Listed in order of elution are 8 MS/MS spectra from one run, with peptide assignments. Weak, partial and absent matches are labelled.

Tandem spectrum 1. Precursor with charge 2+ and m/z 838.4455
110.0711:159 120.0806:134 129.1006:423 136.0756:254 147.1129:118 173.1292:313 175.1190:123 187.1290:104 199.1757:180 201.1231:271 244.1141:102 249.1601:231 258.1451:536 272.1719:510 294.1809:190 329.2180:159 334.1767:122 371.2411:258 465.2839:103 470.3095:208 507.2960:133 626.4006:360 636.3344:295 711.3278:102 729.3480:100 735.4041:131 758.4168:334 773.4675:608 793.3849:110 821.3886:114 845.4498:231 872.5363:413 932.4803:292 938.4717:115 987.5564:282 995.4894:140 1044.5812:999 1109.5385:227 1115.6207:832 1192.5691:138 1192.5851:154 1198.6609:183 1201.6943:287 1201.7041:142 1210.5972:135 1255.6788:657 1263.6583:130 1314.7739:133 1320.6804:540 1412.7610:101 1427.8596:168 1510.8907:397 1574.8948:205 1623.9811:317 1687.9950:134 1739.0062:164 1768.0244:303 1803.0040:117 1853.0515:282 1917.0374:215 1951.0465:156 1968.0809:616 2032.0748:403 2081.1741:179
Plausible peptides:
#1 SLGVGM(+15.99)AGDVFGVVVPR | 99%
Molecular formula: C74H122N20O22S; Theoretical neutral mass: 1674.8763 Da; Cleavages seen: 12 of 16; Precursor neutral mass: 1674.876 Da
Fragment annotation:
110.0711 159 ?
120.0806 134 immonium F
129.1006 423 ?
136.0756 254 ?
147.1129 118 ?
173.1292 313 a2
175.1190 123 y1
187.1290 104 ?
199.1757 180 ?
201.1231 271 b2
244.1141 102 ?
249.1601 231 ?
258.1451 536 b3
272.1719 510 y2
294.1809 190 ?
329.2180 159 ?
334.1767 122 ?
371.2411 258 y3
465.2839 103 ?
470.3095 208 y4
507.2960 133 ?
626.4006 360 y6
636.3344 295 ?
711.3278 102 ?
729.3480 100 ?
735.4041 131 ?
758.4168 334 ?
773.4675 608 y7
793.3849 110 ?
821.3886 114 ?
845.4498 231 ?
872.5363 413 y8
932.4803 292 ?
938.4717 115 ?
987.5564 282 y9
995.4894 140 ?
1044.5812 999 y10
1109.5385 227 ?
1115.6207 832 y11
1192.5691 138 ?
1192.5851 154 ?
1198.6609 183 y12-CH4SO
1201.6943 287 ?
1201.7041 142 ?
1210.5972 135 ?
1255.6788 657 y13-CH4SO
1263.6583 130 ?
1314.7739 133 ?
1320.6804 540 ?
1412.7610 101 ?
1427.8596 168 ?
1510.8907 397 ?
1574.8948 205 ?
1623.9811 317 ?
1687.9950 134 ?
1739.0062 164 ?
1768.0244 303 ?
1803.0040 117 ?
1853.0515 282 ?
1917.0374 215 ?
1951.0465 156 ?
1968.0809 616 ?
2032.0748 403 ?
2081.1741 179 ?

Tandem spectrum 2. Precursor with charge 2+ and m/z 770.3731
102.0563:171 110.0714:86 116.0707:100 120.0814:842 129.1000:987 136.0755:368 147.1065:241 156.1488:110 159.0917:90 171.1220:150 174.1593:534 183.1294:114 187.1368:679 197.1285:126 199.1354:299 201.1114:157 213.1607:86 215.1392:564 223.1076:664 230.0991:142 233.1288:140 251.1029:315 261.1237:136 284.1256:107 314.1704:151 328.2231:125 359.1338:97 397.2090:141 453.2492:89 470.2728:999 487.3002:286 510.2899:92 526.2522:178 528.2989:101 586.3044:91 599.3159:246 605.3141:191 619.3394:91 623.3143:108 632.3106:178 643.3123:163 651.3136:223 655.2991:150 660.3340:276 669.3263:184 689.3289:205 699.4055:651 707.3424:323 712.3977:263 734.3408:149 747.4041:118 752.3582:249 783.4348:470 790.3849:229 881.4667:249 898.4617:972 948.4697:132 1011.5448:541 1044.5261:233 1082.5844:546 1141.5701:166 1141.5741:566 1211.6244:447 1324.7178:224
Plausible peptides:
#1 SYFPYLLETYDK with an M+1 precursor | 85%
Molecular formula: C75H103N13O22; Theoretical neutral mass: 1537.7341 Da; Cleavages seen: 6 of 11; Precursor neutral mass: 1538.732 Da (M+1 peak)
Fragment annotation:
102.0563 171 immonium E
110.0714 86 ?
116.0707 100 ?
120.0814 842 immonium F
129.1000 987 ?
136.0755 368 immonium Y
147.1065 241 ?
156.1488 110 ?
159.0917 90 ?
171.1220 150 ?
174.1593 534 ?
183.1294 114 ?
187.1368 679 ?
197.1285 126 ?
199.1354 299 ?
201.1114 157 ?
213.1607 86 ?
215.1392 564 ?
223.1076 664 a2
230.0991 142 ?
233.1288 140 ?
251.1029 315 b2
261.1237 136 ?
284.1256 107 ?
314.1704 151 ?
328.2231 125 ?
359.1338 97 ?
397.2090 141 ?
453.2492 89 ?
470.2728 999 ?
487.3002 286 ?
510.2899 92 ?
526.2522 178 y4
528.2989 101 ?
586.3044 91 ?
599.3159 246 ?
605.3141 191 ?
619.3394 91 ?
623.3143 108 ?
632.3106 178 ?
643.3123 163 ?
651.3136 223 ?
655.2991 150 y5
660.3340 276 ?
669.3263 184 ?
689.3289 205 ?
699.4055 651 ?
707.3424 323 ?
712.3977 263 ?
734.3408 149 ?
747.4041 118 ?
752.3582 249 ?
783.4348 470 ?
790.3849 229 ?
881.4667 249 y7
898.4617 972 ?
948.4697 132 ?
1011.5448 541 ?
1044.5261 233 y8
1082.5844 546 ?
1141.5701 166 ?
1141.5741 566 y9
1211.6244 447 ?
1324.7178 224 ?

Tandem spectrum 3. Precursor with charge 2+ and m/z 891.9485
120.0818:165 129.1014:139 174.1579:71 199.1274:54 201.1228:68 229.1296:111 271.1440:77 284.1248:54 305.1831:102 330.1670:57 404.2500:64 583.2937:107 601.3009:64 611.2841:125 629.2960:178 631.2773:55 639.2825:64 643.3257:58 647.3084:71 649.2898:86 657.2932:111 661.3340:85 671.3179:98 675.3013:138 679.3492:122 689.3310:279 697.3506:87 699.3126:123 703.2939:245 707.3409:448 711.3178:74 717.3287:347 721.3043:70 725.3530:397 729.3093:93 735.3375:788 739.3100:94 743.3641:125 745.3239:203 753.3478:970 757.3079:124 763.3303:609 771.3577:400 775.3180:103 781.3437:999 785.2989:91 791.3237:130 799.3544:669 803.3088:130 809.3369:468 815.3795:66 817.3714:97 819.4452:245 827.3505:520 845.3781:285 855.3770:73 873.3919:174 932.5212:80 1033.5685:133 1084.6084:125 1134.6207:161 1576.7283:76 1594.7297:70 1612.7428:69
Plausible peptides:
#1 DTFGDLTTIGGAMVVTGK | 85%
Molecular formula: C77H127N19O27S; Theoretical neutral mass: 1781.8870 Da; Cleavages seen: 6 of 17; Precursor neutral mass: 1781.882 Da
Fragment annotation:
120.0818 165 immonium F
129.1014 139 y1-H2O
174.1579 71 ?
199.1274 54 ?
201.1228 68 ?
229.1296 111 ?
271.1440 77 ?
284.1248 54 ?
305.1831 102 y3
330.1670 57 ?
404.2500 64 y4
583.2937 107 ?
601.3009 64 ?
611.2841 125 ?
629.2960 178 ?
631.2773 55 b6-H2O
639.2825 64 ?
643.3257 58 ?
647.3084 71 ?
649.2898 86 b6
657.2932 111 ?
661.3340 85 ?
671.3179 98 ?
675.3013 138 ?
679.3492 122 ?
689.3310 279 ?
697.3506 87 ?
699.3126 123 ?
703.2939 245 ?
707.3409 448 ?
711.3178 74 ?
717.3287 347 ?
721.3043 70 ?
725.3530 397 ?
729.3093 93 ?
735.3375 788 ?
739.3100 94 ?
743.3641 125 ?
745.3239 203 ?
753.3478 970 ?
757.3079 124 ?
763.3303 609 ?
771.3577 400 ?
775.3180 103 ?
781.3437 999 ?
785.2989 91 ?
791.3237 130 ?
799.3544 669 ?
803.3088 130 ?
809.3369 468 ?
815.3795 66 ?
817.3714 97 ?
819.4452 245 y9
827.3505 520 ?
845.3781 285 ?
855.3770 73 ?
873.3919 174 ?
932.5212 80 y10
1033.5685 133 y11
1084.6084 125 ?
1134.6207 161 y12
1576.7283 76 ?
1594.7297 70 ?
1612.7428 69 ?

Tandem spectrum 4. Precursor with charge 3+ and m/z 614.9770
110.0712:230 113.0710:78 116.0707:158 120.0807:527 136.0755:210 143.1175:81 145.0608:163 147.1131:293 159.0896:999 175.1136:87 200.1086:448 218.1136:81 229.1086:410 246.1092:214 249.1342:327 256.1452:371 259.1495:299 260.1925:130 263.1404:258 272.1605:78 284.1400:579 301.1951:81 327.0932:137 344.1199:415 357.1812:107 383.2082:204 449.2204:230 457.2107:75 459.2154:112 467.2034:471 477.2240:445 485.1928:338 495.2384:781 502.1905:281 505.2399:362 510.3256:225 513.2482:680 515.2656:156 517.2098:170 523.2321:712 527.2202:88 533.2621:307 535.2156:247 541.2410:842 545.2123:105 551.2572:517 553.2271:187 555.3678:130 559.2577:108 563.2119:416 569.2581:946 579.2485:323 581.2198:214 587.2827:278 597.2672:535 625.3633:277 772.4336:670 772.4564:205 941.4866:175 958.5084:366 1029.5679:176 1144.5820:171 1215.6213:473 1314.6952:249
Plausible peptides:
#1 SGTPWVADAWFDHILK | 99%
Molecular formula: C88H123N21O23; Theoretical neutral mass: 1841.9101 Da; Cleavages seen: 11 of 15; Precursor neutral mass: 1841.909 Da
Fragment annotation:
110.0712 230 immonium H
113.0710 78 ?
116.0707 158 ?
120.0807 527 immonium F
136.0755 210 ?
143.1175 81 ?
145.0608 163 b2
147.1131 293 y1
159.0896 999 immonium W
175.1136 87 ?
200.1086 448 ?
218.1136 81 a3
229.1086 410 ?
246.1092 214 b3
249.1342 327 ?
256.1452 371 ?
259.1495 299 ?
260.1925 130 y2
263.1404 258 ?
272.1605 78 ?
284.1400 579 ?
301.1951 81 ?
327.0932 137 ?
344.1199 415 ?
357.1812 107 ?
383.2082 204 internal-PWV
449.2204 230 ?
457.2107 75 ?
459.2154 112 ?
467.2034 471 ?
477.2240 445 ?
485.1928 338 ?
495.2384 781 ?
502.1905 281 ?
505.2399 362 ?
510.3256 225 ?
513.2482 680 internal-FDHI
515.2656 156 ?
517.2098 170 ?
523.2321 712 ?
527.2202 88 ?
533.2621 307 ?
535.2156 247 ?
541.2410 842 ?
545.2123 105 ?
551.2572 517 ?
553.2271 187 ?
555.3678 130 ?
559.2577 108 ?
563.2119 416 ?
569.2581 946 ?
579.2485 323 ?
581.2198 214 ?
587.2827 278 ?
597.2672 535 ?
625.3633 277 y5
772.4336 670 y6
772.4564 205 ?
941.4866 175 y7-NH3
958.5084 366 y7
1029.5679 176 y8
1144.5820 171 y9
1215.6213 473 y10
1314.6952 249 y11

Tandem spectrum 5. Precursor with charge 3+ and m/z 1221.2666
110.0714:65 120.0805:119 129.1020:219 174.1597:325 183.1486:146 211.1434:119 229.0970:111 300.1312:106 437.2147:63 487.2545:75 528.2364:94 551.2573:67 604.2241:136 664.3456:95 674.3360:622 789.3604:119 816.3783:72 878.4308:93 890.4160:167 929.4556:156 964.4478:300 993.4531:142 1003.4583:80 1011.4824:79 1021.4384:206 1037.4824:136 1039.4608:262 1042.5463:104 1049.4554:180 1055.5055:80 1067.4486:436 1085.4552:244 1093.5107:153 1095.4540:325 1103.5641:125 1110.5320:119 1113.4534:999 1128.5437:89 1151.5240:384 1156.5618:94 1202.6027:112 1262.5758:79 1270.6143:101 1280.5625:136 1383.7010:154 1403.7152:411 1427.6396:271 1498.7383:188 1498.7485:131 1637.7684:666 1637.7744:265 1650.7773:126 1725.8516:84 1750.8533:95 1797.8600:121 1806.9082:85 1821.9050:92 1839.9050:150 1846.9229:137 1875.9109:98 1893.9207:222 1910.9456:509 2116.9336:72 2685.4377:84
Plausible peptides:
#1 IFSSM(+15.99)PHLINNIDINNALPIFEGGFTDPSDEVK with an M+1 precursor | 85%
#2 IFSSMP(+15.99)HLINNIDINNALPIFEGGFTDPSDEVK with an M+1 precursor | 10%
These differ only in where the modification sits.
Molecular formula: C164H250N40O53S; Theoretical neutral mass: 3659.7818 Da; Cleavages seen: 18 of 32; Precursor neutral mass: 3660.778 Da (M+1 peak)
Fragment annotation (best match):
110.0714 65 immonium H
120.0805 119 immonium F
129.1020 219 y1-H2O
174.1597 325 ?
183.1486 146 internal-LP-CO
211.1434 119 internal-LP
229.0970 111 ?
300.1312 106 internal-NNA
437.2147 63 ?
487.2545 75 internal-PIFE
528.2364 94 ?
551.2573 67 ?
604.2241 136 ?
664.3456 95 ?
674.3360 622 y6
789.3604 119 y7
816.3783 72 b7
878.4308 93 ?
890.4160 167 y8
929.4556 156 b8
964.4478 300 ?
993.4531 142 ?
1003.4583 80 ?
1011.4824 79 ?
1021.4384 206 ?
1037.4824 136 y9
1039.4608 262 ?
1042.5463 104 b9
1049.4554 180 ?
1055.5055 80 ?
1067.4486 436 ?
1085.4552 244 ?
1093.5107 153 ?
1095.4540 325 ?
1103.5641 125 ?
1110.5320 119 ?
1113.4534 999 ?
1128.5437 89 ?
1151.5240 384 y11
1156.5618 94 b10
1202.6027 112 ?
1262.5758 79 y12-H2O
1270.6143 101 b11
1280.5625 136 y12
1383.7010 154 b12
1403.7152 411 ?
1427.6396 271 y13
1498.7383 188 b13
1498.7485 131 ?
1637.7684 666 y15
1637.7744 265 ?
1650.7773 126 ?
1725.8516 84 b15
1750.8533 95 y16
1797.8600 121 ?
1806.9082 85 ?
1821.9050 92 y17
1839.9050 150 b16
1846.9229 137 ?
1875.9109 98 ?
1893.9207 222 b17-NH3
1910.9456 509 b17
2116.9336 72 ?
2685.4377 84 ?

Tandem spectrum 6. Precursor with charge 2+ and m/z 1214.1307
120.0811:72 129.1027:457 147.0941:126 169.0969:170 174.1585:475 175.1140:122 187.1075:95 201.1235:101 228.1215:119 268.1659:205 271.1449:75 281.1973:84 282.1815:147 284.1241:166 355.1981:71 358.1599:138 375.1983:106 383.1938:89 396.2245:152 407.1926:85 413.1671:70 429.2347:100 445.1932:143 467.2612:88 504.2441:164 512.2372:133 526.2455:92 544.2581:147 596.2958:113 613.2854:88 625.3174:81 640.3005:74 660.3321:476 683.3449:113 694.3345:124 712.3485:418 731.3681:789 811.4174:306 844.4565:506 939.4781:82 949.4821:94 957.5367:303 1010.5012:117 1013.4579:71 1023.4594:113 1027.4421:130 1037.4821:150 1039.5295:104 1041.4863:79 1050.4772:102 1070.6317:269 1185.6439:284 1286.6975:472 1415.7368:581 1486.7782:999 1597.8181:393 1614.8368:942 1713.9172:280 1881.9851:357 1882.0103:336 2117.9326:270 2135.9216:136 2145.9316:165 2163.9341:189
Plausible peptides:
#1 VSIEDPAVQAETDLLIAGVEAER with an M+2 precursor | 99%
Molecular formula: C104H173N27O39; Theoretical neutral mass: 2424.2384 Da; Cleavages seen: 16 of 22; Precursor neutral mass: 2426.247 Da (M+2 peak)
Fragment annotation:
120.0811 72 ?
129.1027 457 ?
147.0941 126 ?
169.0969 170 b2-H2O
174.1585 475 ?
175.1140 122 ?
187.1075 95 b2
201.1235 101 internal-SI
228.1215 119 ?
268.1659 205 internal-PAV
271.1449 75 ?
281.1973 84 ?
282.1815 147 b3-H2O
284.1241 166 internal-DPA
355.1981 71 ?
358.1599 138 internal-IED
375.1983 106 y3
383.1938 89 internal-DPAV
396.2245 152 internal-PAVQ
407.1926 85 ?
413.1671 70 internal-EDPA
429.2347 100 b4
445.1932 143 internal-SIED
467.2612 88 internal-PAVQA
504.2441 164 y4
512.2372 133 ?
526.2455 92 b5-H2O
544.2581 147 b5
596.2958 113 ?
613.2854 88 ?
625.3174 81 ?
640.3005 74 ?
660.3321 476 y6
683.3449 113 ?
694.3345 124 b7-H2O
712.3485 418 b7
731.3681 789 y7
811.4174 306 b8
844.4565 506 y8
939.4781 82 b9
949.4821 94 ?
957.5367 303 y9
1010.5012 117 b10
1013.4579 71 ?
1023.4594 113 ?
1027.4421 130 ?
1037.4821 150 ?
1039.5295 104 ?
1041.4863 79 ?
1050.4772 102 ?
1070.6317 269 y10
1185.6439 284 y11
1286.6975 472 y12
1415.7368 581 y13
1486.7782 999 y14
1597.8181 393 y15-NH3
1614.8368 942 y15
1713.9172 280 y16
1881.9851 357 y18
1882.0103 336 ?
2117.9326 270 ?
2135.9216 136 ?
2145.9316 165 ?
2163.9341 189 ?

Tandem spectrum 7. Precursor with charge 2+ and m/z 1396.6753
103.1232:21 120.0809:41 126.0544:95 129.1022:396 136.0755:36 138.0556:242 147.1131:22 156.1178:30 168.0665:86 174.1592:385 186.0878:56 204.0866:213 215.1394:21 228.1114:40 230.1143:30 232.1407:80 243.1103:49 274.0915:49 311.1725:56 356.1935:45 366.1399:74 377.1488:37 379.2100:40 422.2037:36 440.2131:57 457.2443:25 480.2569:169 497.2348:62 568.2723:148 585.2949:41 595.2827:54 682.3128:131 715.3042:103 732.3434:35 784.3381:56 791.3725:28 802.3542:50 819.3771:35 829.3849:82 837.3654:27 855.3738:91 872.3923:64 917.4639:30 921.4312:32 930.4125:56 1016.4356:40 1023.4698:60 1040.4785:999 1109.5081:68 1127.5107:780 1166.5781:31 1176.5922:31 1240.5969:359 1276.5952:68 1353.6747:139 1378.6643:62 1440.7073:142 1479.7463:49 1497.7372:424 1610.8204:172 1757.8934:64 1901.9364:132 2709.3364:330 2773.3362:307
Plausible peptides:
#1 QGGITGAM(+15.99)SAGSFLGSLLSPNFSDTFGR with an M+1 precursor | 99%
Molecular formula: C121H187N33O41S; Theoretical neutral mass: 2790.3283 Da; Cleavages seen: 22 of 27; Precursor neutral mass: 2791.336 Da (M+1 peak)
Fragment annotation:
103.1232 21 ?
120.0809 41 immonium F
126.0544 95 ?
129.1022 396 ?
136.0755 36 ?
138.0556 242 ?
147.1131 22 ?
156.1178 30 ?
168.0665 86 ?
174.1592 385 ?
186.0878 56 b2
204.0866 213 ?
215.1394 21 internal-IT
228.1114 40 ?
230.1143 30 internal-TGA
232.1407 80 y2
243.1103 49 b3
274.0915 49 ?
311.1725 56 ?
356.1935 45 b4
366.1399 74 ?
377.1488 37 internal-TGAM(+15.99)
379.2100 40 y3
422.2037 36 ?
440.2131 57 b5-NH3
457.2443 25 b5
480.2569 169 y4
497.2348 62 b6-NH3
568.2723 148 b7-NH3
585.2949 41 b7
595.2827 54 y5
682.3128 131 y6
715.3042 103 b8-NH3
732.3434 35 b8
784.3381 56 ?
791.3725 28 a9
802.3542 50 b9-NH3
819.3771 35 b9
829.3849 82 y7
837.3654 27 ?
855.3738 91 ?
872.3923 64 b10-H2O
917.4639 30 ?
921.4312 32 ?
930.4125 56 b11-NH3
1016.4356 40 b12-H2O
1023.4698 60 y9-NH3
1040.4785 999 y9
1109.5081 68 y10-H2O
1127.5107 780 y10
1166.5781 31 ?
1176.5922 31 ?
1240.5969 359 y11
1276.5952 68 b14-H2O
1353.6747 139 y12
1378.6643 62 ?
1440.7073 142 y13
1479.7463 49 y14-H2O
1497.7372 424 y14
1610.8204 172 y15
1757.8934 64 y16
1901.9364 132 y18
2709.3364 330 ?
2773.3362 307 ?

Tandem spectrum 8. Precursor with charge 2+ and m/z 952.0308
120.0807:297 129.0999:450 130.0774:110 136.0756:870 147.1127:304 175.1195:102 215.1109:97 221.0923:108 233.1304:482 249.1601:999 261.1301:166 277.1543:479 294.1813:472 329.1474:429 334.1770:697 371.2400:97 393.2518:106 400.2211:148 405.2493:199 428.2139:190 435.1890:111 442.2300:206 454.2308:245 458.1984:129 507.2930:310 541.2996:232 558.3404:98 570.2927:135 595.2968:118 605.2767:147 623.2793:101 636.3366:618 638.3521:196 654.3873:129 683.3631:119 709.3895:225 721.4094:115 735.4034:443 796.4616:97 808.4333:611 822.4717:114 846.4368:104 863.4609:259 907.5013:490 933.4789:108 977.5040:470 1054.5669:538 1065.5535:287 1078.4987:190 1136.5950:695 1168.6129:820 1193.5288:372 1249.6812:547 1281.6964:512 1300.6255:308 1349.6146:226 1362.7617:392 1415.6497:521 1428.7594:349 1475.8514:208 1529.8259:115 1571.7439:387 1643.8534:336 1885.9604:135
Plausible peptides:
#1 VN(+0.98)NVLLIADQLAAISGYK | 65%
#2 VNN(+0.98)VLLIADQLAAISGYK | 35%
These differ only in where the modification sits.
Precursor neutral mass: 1902.047 Da
Fragment annotation (best match):
120.0807 297 ?
129.0999 450 ?
130.0774 110 ?
136.0756 870 immonium Y
147.1127 304 y1
175.1195 102 ?
215.1109 97 ?
221.0923 108 ?
233.1304 482 ?
249.1601 999 ?
261.1301 166 ?
277.1543 479 ?
294.1813 472 ?
329.1474 429 b3
334.1770 697 ?
371.2400 97 ?
393.2518 106 ?
400.2211 148 a4
405.2493 199 ?
428.2139 190 b4
435.1890 111 ?
442.2300 206 internal-N(+0.98)NVL
454.2308 245 y4
458.1984 129 ?
507.2930 310 ?
541.2996 232 b5
558.3404 98 ?
570.2927 135 ?
595.2968 118 ?
605.2767 147 ?
623.2793 101 ?
636.3366 618 ?
638.3521 196 y6
654.3873 129 b6
683.3631 119 ?
709.3895 225 y7
721.4094 115 ?
735.4034 443 ?
796.4616 97 ?
808.4333 611 ?
822.4717 114 y8
846.4368 104 ?
863.4609 259 ?
907.5013 490 ?
933.4789 108 ?
977.5040 470 ?
1054.5669 538 ?
1065.5535 287 y10
1078.4987 190 ?
1136.5950 695 y11
1168.6129 820 ?
1193.5288 372 ?
1249.6812 547 y12
1281.6964 512 ?
1300.6255 308 ?
1349.6146 226 ?
1362.7617 392 y13
1415.6497 521 ?
1428.7594 349 ?
1475.8514 208 y14
1529.8259 115 ?
1571.7439 387 ?
1643.8534 336 ?
1885.9604 135 ?

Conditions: Enzyme used for proteolysis: trypsin.